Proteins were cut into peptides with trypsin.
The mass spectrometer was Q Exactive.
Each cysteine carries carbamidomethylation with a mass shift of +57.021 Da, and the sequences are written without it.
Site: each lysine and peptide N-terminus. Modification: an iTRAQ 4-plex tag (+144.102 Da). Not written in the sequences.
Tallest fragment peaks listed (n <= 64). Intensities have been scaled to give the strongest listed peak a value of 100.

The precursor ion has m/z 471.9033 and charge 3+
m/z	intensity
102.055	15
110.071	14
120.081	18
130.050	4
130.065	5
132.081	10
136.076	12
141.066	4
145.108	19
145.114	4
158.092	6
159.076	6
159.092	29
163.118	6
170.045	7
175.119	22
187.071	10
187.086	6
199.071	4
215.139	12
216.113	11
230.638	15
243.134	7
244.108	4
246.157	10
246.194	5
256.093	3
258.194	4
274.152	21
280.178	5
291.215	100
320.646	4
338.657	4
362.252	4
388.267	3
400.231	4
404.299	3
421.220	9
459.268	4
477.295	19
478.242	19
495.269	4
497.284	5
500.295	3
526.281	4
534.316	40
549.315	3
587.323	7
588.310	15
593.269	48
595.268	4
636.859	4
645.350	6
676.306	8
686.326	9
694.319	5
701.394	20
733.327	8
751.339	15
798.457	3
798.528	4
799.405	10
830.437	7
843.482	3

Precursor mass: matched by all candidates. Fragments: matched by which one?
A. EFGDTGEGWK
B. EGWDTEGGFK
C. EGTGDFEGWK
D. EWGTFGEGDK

A
Matches among the b and y ions: 9 for A, 3 for B, 5 for C and 2 for D.

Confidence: 90%
Explained peaks:
mz,ion
102.055,E immonium
120.081,F immonium
141.066,int(TG-H2O)
145.108,tag ion
159.076,int(TG)
159.092,W immonium
187.071,int(GE)
216.113,int(GW-CO)
230.638,y2-NH3++
244.108,int(GW)
246.157,a1
274.152,b1
291.215,y1
421.220,b2
477.295,y2
478.242,b3
534.316,y3
593.269,b4
645.350,y4-H2O
676.306,b5-H2O
694.319,b5
733.327,b6-H2O
751.339,b6